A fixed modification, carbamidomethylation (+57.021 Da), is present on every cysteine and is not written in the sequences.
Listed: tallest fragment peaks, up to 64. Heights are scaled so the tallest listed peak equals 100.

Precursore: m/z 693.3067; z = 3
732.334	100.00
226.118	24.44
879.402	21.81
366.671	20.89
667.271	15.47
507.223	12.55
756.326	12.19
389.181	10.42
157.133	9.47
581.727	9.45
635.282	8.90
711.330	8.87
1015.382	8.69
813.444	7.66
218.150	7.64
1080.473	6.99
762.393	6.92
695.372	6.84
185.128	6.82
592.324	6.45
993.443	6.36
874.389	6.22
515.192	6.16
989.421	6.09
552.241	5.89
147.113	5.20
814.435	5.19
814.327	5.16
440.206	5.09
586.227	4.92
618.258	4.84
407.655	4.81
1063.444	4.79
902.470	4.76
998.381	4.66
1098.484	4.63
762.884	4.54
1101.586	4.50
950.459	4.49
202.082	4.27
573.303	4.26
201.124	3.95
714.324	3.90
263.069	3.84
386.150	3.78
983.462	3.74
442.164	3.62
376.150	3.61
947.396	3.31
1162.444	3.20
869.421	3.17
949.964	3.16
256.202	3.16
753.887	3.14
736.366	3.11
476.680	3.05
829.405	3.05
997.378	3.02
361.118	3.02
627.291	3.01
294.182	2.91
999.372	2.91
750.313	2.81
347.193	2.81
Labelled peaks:
| m/z | ion |
|---|---|
| 147.113 | y1 |
| 157.133 | a2 |
| 185.128 | b2 |
| 201.124 | y2-17 |
| 202.082 | int(SN) |
| 218.150 | y2 |
| 226.118 | int(PQ) |
| 263.069 | int(DM(+15.99)) |
| 347.193 | y3 |
| 361.118 | int(CEA) |
| 366.671 | y6^2 |
| 386.150 | int(PQC) |
| 389.181 | int(PQY) |
| 440.206 | y7^2 |
| 442.164 | int(YYD) |
| 507.223 | y4 |
| 515.192 | int(PQCE) |
| 552.241 | int(PQYY) |
| 573.303 | b5 |
| 586.227 | int(PQCEA) |
| 618.258 | y5-17 |
| 635.282 | y5 |
| 667.271 | int(PQYYD) |
| 714.324 | y6-18 |
| 732.334 | y6 |
| 736.366 | b6 |
| 879.402 | y7 |
| 947.396 | y15^2 |
| 993.443 | y8 |
| 1063.444 | y9-17 |
| 1080.473 | y9 |
Assignment: IAPQYYDM(+15.99)SNFPQCEAK
Posterior probability: 0.99
Formula: C91H132N22O30S2
Precursor mass error: +3.0 ppm
Intensity explained: 66%
Protein: ATP-dependent RNA helicase DHX15 (DHX15, O43143)
Organism: Homo sapiens
Neutral mass: 2076.898 Da

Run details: In terms of species, the sample is from Homo sapiens. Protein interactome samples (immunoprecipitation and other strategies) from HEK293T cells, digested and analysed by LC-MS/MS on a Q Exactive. Experimental condition: strain: HEK293T; material: cells. Protein cleavage by trypsin. Fragment ions were generated by HCD.